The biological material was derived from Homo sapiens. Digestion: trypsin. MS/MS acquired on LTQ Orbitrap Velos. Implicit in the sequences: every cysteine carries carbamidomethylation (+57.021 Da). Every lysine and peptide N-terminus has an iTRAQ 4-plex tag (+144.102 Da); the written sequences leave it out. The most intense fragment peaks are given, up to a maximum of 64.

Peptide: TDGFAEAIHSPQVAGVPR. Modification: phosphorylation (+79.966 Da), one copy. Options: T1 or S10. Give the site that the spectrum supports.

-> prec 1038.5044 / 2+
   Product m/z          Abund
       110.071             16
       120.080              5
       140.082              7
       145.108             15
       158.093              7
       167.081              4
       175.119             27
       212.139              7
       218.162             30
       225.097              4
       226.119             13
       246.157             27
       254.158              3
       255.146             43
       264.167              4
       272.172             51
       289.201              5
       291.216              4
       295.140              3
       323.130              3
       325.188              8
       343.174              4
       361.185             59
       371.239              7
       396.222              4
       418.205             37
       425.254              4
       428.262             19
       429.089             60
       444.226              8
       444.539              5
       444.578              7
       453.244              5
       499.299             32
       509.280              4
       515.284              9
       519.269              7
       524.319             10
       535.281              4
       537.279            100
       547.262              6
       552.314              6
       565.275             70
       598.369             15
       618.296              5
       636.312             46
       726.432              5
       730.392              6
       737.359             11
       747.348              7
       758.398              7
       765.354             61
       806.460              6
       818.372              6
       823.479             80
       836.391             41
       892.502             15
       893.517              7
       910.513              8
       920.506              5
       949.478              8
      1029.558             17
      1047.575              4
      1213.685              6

The site is S10, that is, TDGFAEAIHS[Phospho]PQVAGVPR. Fits S10, not T1: b2+ at 361.185, b4+ at 565.275 and b6+ at 765.354.

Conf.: 0.99
Ions assigned: [(110.071, "Imm-H"), (120.080, "Imm-F"), (145.108, "whole tag"), (158.093, "y1-NH3+"), (175.119, "y1+"), (218.162, "a1+"), (226.119, "int(PQ)"), (246.157, "b1+"), (254.158, "y2-H2O+"), (255.146, "y2-NH3+"), (272.172, "y2+"), (325.188, "int(PQV)"), (343.174, "b2-H2O+"), (361.185, "b2+"), (371.239, "y3+"), (396.222, "int(PQVA)"), (418.205, "b3+"), (428.262, "y4+"), (453.244, "int(PQVAG)"), (499.299, "y5+"), (515.284, "y10-H3PO4++"), (537.279, "a4+"), (547.262, "b4-H2O+"), (552.314, "int(PQVAGV)"), (565.275, "b4+"), (598.369, "y6+"), (618.296, "b5-H2O+"), (636.312, "b5+"), (726.432, "y7+"), (737.359, "a6+"), (747.348, "b6-H2O+"), (765.354, "b6+"), (806.460, "y8-NH3+"), (823.479, "y8+"), (836.391, "b7+"), (892.502, "y9-H3PO4+"), (893.517, "y9-H3PO4+ isotope"), (949.478, "b8+"), (1029.558, "y10-H3PO4+"), (1213.685, "y12-H3PO4+")]